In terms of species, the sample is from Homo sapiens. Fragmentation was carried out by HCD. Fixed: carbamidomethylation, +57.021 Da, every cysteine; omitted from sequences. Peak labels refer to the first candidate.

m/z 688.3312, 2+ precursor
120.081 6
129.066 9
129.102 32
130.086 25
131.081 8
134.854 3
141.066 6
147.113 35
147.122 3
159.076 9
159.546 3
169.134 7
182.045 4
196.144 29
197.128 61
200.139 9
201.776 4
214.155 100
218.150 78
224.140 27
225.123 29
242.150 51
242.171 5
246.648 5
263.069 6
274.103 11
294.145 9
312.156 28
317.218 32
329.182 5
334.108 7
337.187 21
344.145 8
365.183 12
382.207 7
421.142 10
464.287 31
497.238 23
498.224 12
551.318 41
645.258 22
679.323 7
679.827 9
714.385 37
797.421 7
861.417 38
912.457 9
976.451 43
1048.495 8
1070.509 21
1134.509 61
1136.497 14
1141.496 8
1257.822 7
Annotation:
120.08,immonium F
129.10,y1-H2O
130.09,y1-NH3
131.08,SA-CO internal
141.07,SA-H2O internal
147.11,y1
159.08,SA internal
200.14,y2-H2O
214.16,a2
218.15,y2
224.14,b2-H2O
225.12,b2-NH3
242.15,b2
263.07,DM(ox) internal
274.10,SAD internal
312.16,b3-NH3
317.22,y3
329.18,b3
334.11,ADM(ox) internal
382.21,b4-H2O
421.14,SADM(ox) internal
464.29,y4
497.24,b5-H2O
498.22,b5-NH3
551.32,y5
645.26,b6-NH3
679.32,precursor-H2O++
679.83,precursor-H2O++ M+1
714.39,y6
797.42,y7-CH4SO
861.42,y7
976.45,y8
1070.51,y10-CH4SO
1134.51,y10
1141.50,b10-NH3
Sequence: QLSADM(ox)YSFVAK
Confidence in the match: 99%
Modifications: oxidation on M6
Calculated monoisotopic mass: 1374.6490 Da
Source protein: Rho GTPase-activating protein 44 (ARHGAP44, Q17R89)
Organism: Homo sapiens
Precursor neutral mass: 1374.648 Da
Residues whose order the peaks leave open: Q1-L2